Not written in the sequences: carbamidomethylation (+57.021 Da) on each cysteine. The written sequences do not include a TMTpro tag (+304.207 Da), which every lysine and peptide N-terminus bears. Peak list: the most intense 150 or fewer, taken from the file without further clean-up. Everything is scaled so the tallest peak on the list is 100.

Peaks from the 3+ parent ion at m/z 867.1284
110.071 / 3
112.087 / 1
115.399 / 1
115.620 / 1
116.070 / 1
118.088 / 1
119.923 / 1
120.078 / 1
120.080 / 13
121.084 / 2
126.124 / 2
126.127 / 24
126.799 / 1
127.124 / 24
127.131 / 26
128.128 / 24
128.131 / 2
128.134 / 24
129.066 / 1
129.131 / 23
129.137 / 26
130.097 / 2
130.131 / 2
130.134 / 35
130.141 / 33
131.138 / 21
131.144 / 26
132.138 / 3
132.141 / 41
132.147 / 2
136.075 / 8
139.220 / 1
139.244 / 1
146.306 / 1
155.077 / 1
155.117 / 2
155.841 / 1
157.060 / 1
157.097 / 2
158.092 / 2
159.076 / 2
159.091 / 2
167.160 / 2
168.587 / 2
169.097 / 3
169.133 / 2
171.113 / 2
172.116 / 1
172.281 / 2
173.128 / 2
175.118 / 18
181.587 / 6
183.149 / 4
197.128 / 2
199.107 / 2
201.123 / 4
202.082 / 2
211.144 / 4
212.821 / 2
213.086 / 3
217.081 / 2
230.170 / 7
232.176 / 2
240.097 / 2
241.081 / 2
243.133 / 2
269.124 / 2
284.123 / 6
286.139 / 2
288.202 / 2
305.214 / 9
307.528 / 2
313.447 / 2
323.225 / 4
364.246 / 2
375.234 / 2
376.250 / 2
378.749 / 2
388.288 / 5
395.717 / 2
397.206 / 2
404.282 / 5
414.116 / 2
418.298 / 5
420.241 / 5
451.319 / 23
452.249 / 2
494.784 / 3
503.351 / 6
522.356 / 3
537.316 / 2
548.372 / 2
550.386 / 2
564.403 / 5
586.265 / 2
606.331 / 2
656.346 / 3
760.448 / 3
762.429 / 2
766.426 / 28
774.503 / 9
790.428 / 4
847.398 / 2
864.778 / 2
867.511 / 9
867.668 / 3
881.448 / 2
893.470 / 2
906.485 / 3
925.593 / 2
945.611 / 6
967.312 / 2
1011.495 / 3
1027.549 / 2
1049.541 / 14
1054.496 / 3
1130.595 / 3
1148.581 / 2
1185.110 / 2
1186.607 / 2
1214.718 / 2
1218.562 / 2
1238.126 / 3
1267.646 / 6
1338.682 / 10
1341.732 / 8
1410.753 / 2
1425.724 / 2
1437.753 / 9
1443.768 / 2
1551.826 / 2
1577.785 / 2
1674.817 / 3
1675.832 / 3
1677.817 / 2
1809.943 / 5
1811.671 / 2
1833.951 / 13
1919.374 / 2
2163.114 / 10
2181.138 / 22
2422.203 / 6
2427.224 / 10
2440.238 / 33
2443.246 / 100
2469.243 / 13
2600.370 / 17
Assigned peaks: 175.118 is y1 +R | 288.202 is y2 +L | 375.234 is y3 +S | 766.426 is y6 +IMF | 881.448 is y7 +D | 1049.541 is y9 +PA | 1809.943 is y16 | 420.241 is b1 +D | 790.428 is b4 +QLE | 1267.646 is b8 | 1338.682 is b9 +A | 1437.753 is b10 +V | 1833.951 is b14 | 158.092 is y1-NH3 | 2163.114 is y19-NH3 | 762.429 is a4 | 284.123 is internal PAD | 397.206 is internal LPAD | 112.087 is R-NH3 immonium | 120.080 is F immonium | 305.214 is whole tag | 126.124 is reporter ion | 126.127 is reporter ion | 127.124 is reporter ion | 127.131 is reporter ion | 128.128 is reporter ion | 128.131 is reporter ion | 128.134 is reporter ion | 129.131 is reporter ion | 129.137 is reporter ion | 130.131 is reporter ion | 130.134 is reporter ion | 130.141 is reporter ion | 131.138 is reporter ion | 131.144 is reporter ion | 132.138 is reporter ion | 132.141 is reporter ion | 132.147 is reporter ion | 121.084 is F immonium M+1
Candidate peptides:
1. DQLEVVQEAVLPADIMFSLR and a sodium ion in place of a proton (+21.982 Da), position not fixed by the fragments (prob. 90%)
Taxon: Mus musculus
Observed mass: 2598.363 Da

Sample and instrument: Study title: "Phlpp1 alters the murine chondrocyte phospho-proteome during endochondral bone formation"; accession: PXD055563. The sample analysed here came from Mus musculus. The protease used was trypsin. Source instrument: Orbitrap Fusion Lumos.